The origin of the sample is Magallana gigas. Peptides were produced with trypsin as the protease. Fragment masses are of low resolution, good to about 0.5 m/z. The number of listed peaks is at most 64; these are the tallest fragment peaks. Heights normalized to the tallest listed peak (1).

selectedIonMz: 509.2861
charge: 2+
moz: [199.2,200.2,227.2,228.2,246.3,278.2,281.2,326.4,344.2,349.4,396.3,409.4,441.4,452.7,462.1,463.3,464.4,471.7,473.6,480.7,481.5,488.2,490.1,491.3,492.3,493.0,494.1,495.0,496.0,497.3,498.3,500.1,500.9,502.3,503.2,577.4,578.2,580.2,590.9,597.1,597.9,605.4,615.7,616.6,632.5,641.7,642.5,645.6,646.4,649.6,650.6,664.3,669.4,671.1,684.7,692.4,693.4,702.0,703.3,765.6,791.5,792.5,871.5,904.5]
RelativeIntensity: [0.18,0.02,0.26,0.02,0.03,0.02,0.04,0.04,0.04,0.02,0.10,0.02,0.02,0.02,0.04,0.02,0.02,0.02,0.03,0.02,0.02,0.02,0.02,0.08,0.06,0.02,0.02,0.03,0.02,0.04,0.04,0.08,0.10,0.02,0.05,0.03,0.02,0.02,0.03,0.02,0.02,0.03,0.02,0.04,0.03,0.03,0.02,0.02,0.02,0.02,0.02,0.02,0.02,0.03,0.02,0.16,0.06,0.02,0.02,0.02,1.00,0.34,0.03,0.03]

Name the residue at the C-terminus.
Lysine [K].

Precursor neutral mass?
Applying (m/z − 1.00728) × 2 yields 1016.558 Da.

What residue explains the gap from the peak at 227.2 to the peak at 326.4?
The observed gap, 99.2, agrees with the residue mass of valine (V), 99.1.

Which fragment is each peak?
199.2 → a2
227.2 → b2
326.4 → b3
396.3 → y7++
500.1 → precursor-H2O++
577.4 → y5
692.4 → y6
693.4 → y6 isotope
791.5 → y7
792.5 → y7 isotope
871.5 → b8
904.5 → y8

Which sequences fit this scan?
1. LLVDDIAMK (almost certain, 99%)

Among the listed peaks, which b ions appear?
b2, b3 and b8.

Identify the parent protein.
Hypoxia up-regulated protein 1 (CGI_10027129, K1QBF7), residues 890 to 898 (shared; other genes: 2).